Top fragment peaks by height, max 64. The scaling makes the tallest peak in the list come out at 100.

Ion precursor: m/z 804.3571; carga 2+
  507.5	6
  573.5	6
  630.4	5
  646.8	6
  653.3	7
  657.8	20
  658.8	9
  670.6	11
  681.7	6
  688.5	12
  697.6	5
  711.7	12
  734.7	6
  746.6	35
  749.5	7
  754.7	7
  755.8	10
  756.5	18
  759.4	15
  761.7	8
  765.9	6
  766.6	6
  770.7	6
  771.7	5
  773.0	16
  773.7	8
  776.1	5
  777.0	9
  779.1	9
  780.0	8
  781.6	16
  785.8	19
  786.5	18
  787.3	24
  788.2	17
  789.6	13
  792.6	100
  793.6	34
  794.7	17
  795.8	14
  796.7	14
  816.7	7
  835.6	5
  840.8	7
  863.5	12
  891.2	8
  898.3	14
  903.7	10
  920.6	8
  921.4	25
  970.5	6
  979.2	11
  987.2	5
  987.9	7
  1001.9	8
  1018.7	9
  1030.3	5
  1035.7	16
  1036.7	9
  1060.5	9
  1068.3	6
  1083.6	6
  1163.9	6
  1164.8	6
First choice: SVEEQDQPSTSDASK, probability 0.99
Mods: none
Molecular formula: C63H102N18O31
Monoisotopic mass: 1606.6958 Da
Matched intensity: 32%
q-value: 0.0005
Protein: YqgE/AlgH family protein (SELMODRAFT_102585, D8RV61)
Organism: Selaginella moellendorffii
Residues the ladder does not order: S1-V2, E3-Q5, P8-T10, S11-K15
Matched peaks: 507.5 [y5], 792.6 [y8], 920.6 [y9], 1035.7 [y10], 711.7 [y13^2], 573.5 [b5], 688.5 [b6], 816.7 [b7], 903.7 [y9-17], 1018.7 [y10-17], 670.6 [b6-18], 1083.6 [b10-18], 793.6 [y8 iso1], 1036.7 [y10 iso1]

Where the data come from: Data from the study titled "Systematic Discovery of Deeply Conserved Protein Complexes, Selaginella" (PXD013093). Sampled organism(s): Selaginella moellendorffii. Native extract in Tris/NaCl/NP40 buffer; SEC or triple-column ion exchange (PolyWax, PolyWax, PolyCAT) HPLC fractionation; SP3 or ultrafiltration buffer exchange, reduction/alkylation, trypsin digest, C18 desalting; 75 min data-dependent LC-MS/MS on Orbitrap Fusion/Lumos. Sample details: run type: fraction series; material: green tissue; extract: native protein extract, size exclusion chromatography; fraction: SEC fraction 23. The proteins had been digested by trypsin. Mass spectrometer used: Orbitrap Fusion Lumos. Fragments were measured at unit resolution, so match them within 0.5 m/z.